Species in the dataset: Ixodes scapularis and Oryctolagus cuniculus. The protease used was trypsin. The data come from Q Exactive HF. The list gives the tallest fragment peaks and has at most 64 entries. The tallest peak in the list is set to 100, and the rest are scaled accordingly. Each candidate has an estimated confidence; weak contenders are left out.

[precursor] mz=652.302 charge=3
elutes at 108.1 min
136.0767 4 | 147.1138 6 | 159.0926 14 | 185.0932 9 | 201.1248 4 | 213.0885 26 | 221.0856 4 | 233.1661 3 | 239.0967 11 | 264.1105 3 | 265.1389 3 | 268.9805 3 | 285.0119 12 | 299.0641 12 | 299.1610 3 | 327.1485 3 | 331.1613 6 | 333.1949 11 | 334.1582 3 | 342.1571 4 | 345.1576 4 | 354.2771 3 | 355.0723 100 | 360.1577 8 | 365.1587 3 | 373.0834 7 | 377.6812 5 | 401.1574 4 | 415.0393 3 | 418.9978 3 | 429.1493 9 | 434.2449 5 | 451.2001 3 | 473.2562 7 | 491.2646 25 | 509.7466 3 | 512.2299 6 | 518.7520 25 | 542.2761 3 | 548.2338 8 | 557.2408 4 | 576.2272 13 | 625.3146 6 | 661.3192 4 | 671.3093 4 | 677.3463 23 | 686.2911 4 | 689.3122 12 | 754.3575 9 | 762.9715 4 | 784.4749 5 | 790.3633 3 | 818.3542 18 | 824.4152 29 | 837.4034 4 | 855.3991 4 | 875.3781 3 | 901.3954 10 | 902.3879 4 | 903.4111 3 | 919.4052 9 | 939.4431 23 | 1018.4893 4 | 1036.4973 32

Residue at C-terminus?
K (lysine).

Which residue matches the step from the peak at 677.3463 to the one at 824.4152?
Difference 147.0689, in line with phenylalanine (F) (residue mass 147.0684).

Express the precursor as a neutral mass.
1953.884 Da, found by subtracting 1.00728 from the m/z and multiplying the difference by 3.

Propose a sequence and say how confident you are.
M(+15.99)SGHFLETPDFWGTWK (confidence 98%)

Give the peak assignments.
147.1138 y1, 333.1949 y2, 434.2449 y3, 491.2646 y4, 677.3463 y5, 824.4152 y6, 939.4431 y7, 1036.4973 y8, 518.7520 y8^2, 576.2272 b5, 689.3122 b6, 345.1576 b6^2, 818.3542 b7, 919.4052 b8, 473.2562 y4-H2O, 1018.4893 y8-H2O, 509.7466 y8-H2O^2, 365.1587 b4-CH4SO, 512.2299 b5-CH4SO, 625.3146 b6-CH4SO, 754.3575 b7-CH4SO, 901.3954 b8-H2O, 451.2001 b8-H2O^2, 557.2408 b10-H2O^2, 548.2338 a5, 661.3192 a6, 790.3633 a7, 185.0932 internal-PD-CO, 213.0885 internal-PD, 334.1582 internal-FW, 342.1571 internal-GHF, 360.1577 internal-PDF, 159.0926 immonium W

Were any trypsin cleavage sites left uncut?
No site was missed.

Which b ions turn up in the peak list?
b5, b6, b7 and b8.

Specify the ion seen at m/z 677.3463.
m/z 677.3463 is y5: the last 5 residues (WGTWK), charge 1+.

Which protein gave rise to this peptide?
Putative vitellogenin-1 (A0A4D5RGV6, Ixodes scapularis), residues 1032 to 1047 (not unique: other genes encoding it, 1).